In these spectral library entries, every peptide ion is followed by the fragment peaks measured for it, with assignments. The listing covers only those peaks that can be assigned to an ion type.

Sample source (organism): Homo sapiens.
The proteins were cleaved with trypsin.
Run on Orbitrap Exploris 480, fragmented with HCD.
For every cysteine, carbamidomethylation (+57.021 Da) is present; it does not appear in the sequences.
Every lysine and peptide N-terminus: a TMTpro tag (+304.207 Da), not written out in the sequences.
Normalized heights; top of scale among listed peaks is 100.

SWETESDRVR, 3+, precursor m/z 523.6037
  112.0869   19 "Imm-R-NH3"
  158.0922   19 "y(1)-NH3"
  159.0915   58 "Imm-W"
  175.1188   100 "y(1)"
  215.6476   45 "y(3)(2+)"
  274.1871   25 "y(2)"
  305.2143   45 "intact tag"
  316.6768   30 "y(5)(2+)"
  392.2461   34 "b(1)"
  413.2614   21 "y(3)-NH3"
  430.2881   23 "y(3)"
  431.7211   24 "y(7)(2+)"
  578.3243   20 "b(2)"
  615.3193   31 "y(5)-NH3"
  648.3118   8 "b(8)(2+)"
  744.3621   17 "y(6)-NH3"
  844.4252   12 "y(7)-H2O"
  845.4111   27 "y(7)-NH3"
  862.4343   10 "y(7)"
  974.4556   20 "y(8)-NH3"
  1160.5333   15 "y(9)-NH3"
Posterior probability: 0.99

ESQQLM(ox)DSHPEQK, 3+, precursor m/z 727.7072
  110.0711   100 "Imm-H"
  197.1029   9 "internal SH-CO"
  199.1074   8 "internal PE-CO"
  225.0977   12 "internal SH"
  227.1022   11 "internal PE"
  235.1185   4 "internal HP"
  263.0692   5 "internal M(ox)D"
  305.2139   13 "intact tag"
  355.1608   5 "internal PEQ"
  403.2398   12 "y(4)(2+)"
  434.2560   21 "b(1)"
  451.3189   27 "y(1)"
  462.7653   4 "y(5)-H2O(2+)"
  521.2881   10 "b(2)"
  562.3499   8 "y(2)-NH3"
  579.3774   23 "y(2)"
  649.3472   25 "b(3)"
  706.3749   5 "precursor-CH4SO(3+)"
  708.4205   14 "y(3)"
  749.4105   7 "a(4)"
  777.4047   38 "b(4)"
  805.4722   92 "y(4)"
  862.4946   5 "a(5)"
  890.4890   22 "b(5)"
  973.5300   5 "b(6)-CH4SO"
  1029.5602   4 "y(6)"
  1088.5527   16 "b(7)-CH4SO"
  1152.5494   6 "b(7)"
  1175.5861   11 "b(8)-CH4SO"
  1239.5851   5 "b(8)"
Posterior probability: 0.99

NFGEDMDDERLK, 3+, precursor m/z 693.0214
  120.0807   10 "Imm-F"
  305.2146   25 "intact tag"
  360.7561   21 "y(3)(2+)"
  391.2619   9 "a(1)"
  419.2572   50 "b(1)"
  425.2773   100 "y(4)(2+)"
  451.3199   46 "y(1)"
  482.7907   26 "y(5)(2+)"
  538.3304   13 "a(2)"
  564.4059   30 "y(2)"
  566.3260   15 "b(2)"
  605.8242   32 "y(7)(2+)"
  623.3477   12 "b(3)"
  703.4778   10 "y(3)-NH3"
  752.3904   15 "b(4)"
  757.3324   8 "b(10)(2+)"
  829.9067   7 "y(11)(2+)"
  849.5485   23 "y(4)"
  867.4164   42 "b(5)"
  964.5754   10 "y(5)"
  1113.4867   13 "b(7)"
  1210.6418   11 "y(7)"
  1228.5127   25 "b(8)"
  1325.6676   8 "y(8)"
  1511.7350   19 "y(10)"
  1658.8059   10 "y(11)"
Posterior probability: 0.99

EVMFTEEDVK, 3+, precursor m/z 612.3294
  120.0807   97 "Imm-F"
  203.1024   12 "internal TE-CO"
  213.0867   9 "internal TE-H2O"
  217.0818   7 "internal ED-CO"
  221.1283   4 "internal FT-CO"
  227.0660   4 "internal ED-H2O"
  231.0973   17 "internal TE"
  231.1126   16 "internal FT-H2O"
  241.0817   12 "internal EE-H2O"
  245.0766   8 "internal ED"
  249.1231   4 "internal FT"
  259.0922   5 "internal EE"
  305.2141   20 "intact tag"
  406.2617   10 "a(1)"
  434.2566   45 "b(1)"
  451.3194   100 "y(1)"
  505.3302   13 "a(2)"
  533.3250   83 "b(2)"
  550.3879   29 "y(2)"
  636.3701   10 "a(3)"
  664.3654   96 "b(3)"
  665.4153   21 "y(3)"
  776.4471   3 "y(4)-H2O"
  783.4388   10 "a(4)"
  794.4580   9 "y(4)"
  811.4338   26 "b(4)"
  894.4708   12 "b(5)-H2O"
  912.4814   7 "b(5)"
  923.4997   4 "y(5)"
Posterior probability: 0.99